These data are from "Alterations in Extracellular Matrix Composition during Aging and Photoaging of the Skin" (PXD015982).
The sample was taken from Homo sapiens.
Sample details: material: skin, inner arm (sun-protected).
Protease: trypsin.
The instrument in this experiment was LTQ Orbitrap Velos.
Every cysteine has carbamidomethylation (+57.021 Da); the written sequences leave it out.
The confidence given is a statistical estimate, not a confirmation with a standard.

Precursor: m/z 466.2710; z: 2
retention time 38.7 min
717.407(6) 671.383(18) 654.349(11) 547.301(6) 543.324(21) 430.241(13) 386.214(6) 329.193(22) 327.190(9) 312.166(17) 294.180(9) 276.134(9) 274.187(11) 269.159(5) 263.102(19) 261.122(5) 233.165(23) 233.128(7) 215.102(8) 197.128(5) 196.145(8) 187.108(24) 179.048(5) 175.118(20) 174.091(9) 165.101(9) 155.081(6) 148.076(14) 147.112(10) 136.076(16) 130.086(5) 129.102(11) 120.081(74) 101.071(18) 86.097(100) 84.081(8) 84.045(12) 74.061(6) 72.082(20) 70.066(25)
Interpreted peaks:
  70.07 immonium P
  74.06 immonium T
  84.05 immonium Q-NH3
  86.10 immonium L/I
  101.07 immonium Q
  120.08 immonium F
  155.08 PG internal
  175.12 y1
  233.17 a2
  276.13 FQ internal
  312.17 y3-NH3
  327.19 y6-H2O²⁺
  329.19 y3
  430.24 y4
  543.32 y5
  654.35 y6-NH3
  671.38 y6
Likeliest peptide: IFQLTPGR (near certain)
Molecular formula: C43H70N12O11 | Explained intensity: 64% | Backbone bonds with an ion: 5 of 7 | Observed mass: 930.527 Da | Residues whose order the peaks leave open: I1-F2, P6-G7